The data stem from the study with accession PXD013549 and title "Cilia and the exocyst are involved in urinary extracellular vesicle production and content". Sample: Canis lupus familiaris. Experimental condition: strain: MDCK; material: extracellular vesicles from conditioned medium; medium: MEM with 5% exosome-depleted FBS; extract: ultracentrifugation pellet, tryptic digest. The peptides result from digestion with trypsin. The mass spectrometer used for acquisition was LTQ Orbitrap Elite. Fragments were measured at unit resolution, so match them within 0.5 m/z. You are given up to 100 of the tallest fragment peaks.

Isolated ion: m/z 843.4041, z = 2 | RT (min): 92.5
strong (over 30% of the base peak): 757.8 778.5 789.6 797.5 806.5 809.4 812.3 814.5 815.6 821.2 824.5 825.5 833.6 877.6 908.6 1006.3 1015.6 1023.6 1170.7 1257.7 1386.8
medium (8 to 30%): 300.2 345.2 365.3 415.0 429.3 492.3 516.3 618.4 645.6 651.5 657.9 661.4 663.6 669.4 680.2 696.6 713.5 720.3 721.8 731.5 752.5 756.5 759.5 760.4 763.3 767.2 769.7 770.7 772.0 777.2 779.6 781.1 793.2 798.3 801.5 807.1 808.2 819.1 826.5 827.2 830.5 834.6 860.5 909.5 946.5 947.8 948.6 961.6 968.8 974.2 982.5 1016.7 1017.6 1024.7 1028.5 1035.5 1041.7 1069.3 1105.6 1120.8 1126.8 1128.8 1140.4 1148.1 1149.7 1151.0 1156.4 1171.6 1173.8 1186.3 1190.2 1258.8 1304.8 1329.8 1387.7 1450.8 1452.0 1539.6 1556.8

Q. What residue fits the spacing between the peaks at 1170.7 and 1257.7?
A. The observed gap, 87.0, agrees with the residue mass of serine (S), 87.0.

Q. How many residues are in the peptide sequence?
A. Number of residues: 14.

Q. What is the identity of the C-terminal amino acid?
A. K = lysine.

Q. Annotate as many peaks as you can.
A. y3 365.3; y6 752.5; y7 809.4; y8 908.6; y9 1023.6; y10 1170.7; y11 1257.7; y12 1386.8; b2 300.2; b3 429.3; b4 516.3; b5 663.6; b6 778.5; b7 877.6; b6-H2O 760.4; b7-NH3 860.5; b12-H2O 1450.8; b6 M+1 779.6; y8 M+1 909.5; y9 M+1 1024.7; y10 M+1 1171.6; y11 M+1 1258.8; y12 M+1 1387.7

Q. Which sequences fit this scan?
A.
* [Carbamidomethyl]-NKESFDVGC[Carbamidomethyl]NLFAK: probable

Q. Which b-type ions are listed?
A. b2, b3, b4, b5, b6 and b7.

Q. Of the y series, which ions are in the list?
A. y3, y6, y7, y8, y9, y10, y11 and y12.

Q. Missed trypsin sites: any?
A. After K2; 1 in total.